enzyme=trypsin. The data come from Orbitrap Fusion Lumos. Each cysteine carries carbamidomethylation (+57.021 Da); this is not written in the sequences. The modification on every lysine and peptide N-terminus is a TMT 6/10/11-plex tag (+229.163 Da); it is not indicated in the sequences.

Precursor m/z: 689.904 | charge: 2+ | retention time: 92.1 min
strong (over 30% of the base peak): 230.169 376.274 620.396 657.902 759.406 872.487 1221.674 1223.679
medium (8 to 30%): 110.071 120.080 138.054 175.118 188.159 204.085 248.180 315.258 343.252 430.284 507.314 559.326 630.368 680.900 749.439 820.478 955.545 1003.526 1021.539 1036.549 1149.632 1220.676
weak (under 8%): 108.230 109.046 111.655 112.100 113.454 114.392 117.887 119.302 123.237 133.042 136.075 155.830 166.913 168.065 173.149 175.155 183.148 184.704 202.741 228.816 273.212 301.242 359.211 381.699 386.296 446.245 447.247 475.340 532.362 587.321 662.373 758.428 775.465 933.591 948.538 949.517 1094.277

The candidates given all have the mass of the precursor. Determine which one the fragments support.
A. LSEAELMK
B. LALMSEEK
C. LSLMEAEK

A. b and y ion matches: 14 for A, 4 for B and 6 for C.

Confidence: 99%
Interpreted peaks:
- y(1), 376.274
- y(2), 507.314
- y(3), 620.396
- y(4), 749.439
- y(5), 820.478
- y(6), 949.517
- y(7), 1036.549
- b(1), 343.252
- b(2), 430.284
- b(3), 559.326
- b(4), 630.368
- b(5), 759.406
- b(6), 872.487
- b(7), 1003.526
- a(1), 315.258
- parent-H2O 2+, 680.900
- intact tag, 230.169